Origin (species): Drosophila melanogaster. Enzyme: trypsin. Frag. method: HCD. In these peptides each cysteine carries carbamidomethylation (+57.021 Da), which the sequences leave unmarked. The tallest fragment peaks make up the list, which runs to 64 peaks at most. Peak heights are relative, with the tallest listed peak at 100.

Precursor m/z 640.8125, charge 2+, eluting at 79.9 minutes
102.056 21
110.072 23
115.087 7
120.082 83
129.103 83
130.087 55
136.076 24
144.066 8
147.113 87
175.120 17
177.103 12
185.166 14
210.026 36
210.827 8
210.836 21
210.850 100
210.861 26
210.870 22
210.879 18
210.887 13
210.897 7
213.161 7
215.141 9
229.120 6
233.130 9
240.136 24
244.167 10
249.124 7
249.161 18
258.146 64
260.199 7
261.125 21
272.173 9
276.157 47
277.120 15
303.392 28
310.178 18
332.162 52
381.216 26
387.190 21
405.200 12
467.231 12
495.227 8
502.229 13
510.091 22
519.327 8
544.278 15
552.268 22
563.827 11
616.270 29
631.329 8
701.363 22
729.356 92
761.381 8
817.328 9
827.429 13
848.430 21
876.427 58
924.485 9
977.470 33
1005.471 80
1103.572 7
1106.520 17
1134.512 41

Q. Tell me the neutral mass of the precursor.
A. Mass (neutral) 1279.610 Da, computed as (m/z − 1.00728) × 2.

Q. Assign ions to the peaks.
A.
147.11: y1 +K
276.16: y2 +E
405.20: y3 +E
552.27: y4 +F
144.07: b1 +(ac)-T
502.23: b4 +SRD
616.27: b5 +N
729.36: b6 +I
876.43: b7 +F
1005.47: b8 +E
1134.51: b9 +E
129.10: y1-H2O
130.09: y1-NH3
258.15: y2-H2O
387.19: y3-H2O
761.38: y6-H2O
701.36: a6
848.43: a7
977.47: a8
1106.52: a9
249.12: internal-FE-CO
277.12: internal-FE
102.06: imm(E)
120.08: imm(F)

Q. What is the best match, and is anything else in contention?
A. (ac)-TSRDNIFEEK
Posterior probability: 0.99
Alternative assignments: n/a

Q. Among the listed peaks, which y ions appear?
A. y1, y2, y3 and y4.